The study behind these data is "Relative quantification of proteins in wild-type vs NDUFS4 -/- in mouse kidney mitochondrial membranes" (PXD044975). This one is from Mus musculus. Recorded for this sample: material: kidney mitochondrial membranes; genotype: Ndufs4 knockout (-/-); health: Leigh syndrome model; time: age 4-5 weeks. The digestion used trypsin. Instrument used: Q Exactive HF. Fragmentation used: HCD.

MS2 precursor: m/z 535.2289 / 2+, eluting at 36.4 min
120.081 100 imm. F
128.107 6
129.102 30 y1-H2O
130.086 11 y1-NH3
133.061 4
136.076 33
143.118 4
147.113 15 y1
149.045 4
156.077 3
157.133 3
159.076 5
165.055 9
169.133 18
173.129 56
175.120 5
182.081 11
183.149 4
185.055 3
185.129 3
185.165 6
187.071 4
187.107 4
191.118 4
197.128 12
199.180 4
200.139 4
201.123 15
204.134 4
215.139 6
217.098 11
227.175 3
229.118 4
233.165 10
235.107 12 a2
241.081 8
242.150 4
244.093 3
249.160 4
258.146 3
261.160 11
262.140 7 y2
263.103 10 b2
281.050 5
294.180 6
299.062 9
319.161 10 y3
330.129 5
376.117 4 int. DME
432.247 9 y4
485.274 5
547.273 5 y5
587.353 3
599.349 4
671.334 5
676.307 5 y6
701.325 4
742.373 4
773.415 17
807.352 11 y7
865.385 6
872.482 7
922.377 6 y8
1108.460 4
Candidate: FDMEDLGDK [confident]
Bonds covered: 8 of 8; From protein: CDGSH iron-sulfur domain-containing protein 1 (Cisd1, Q91WS0); Position in protein: 60-68; Precursor neutral mass: 1068.443 Da; Cleavage: one end was not made by the enzyme; Order not shown by the fragments: none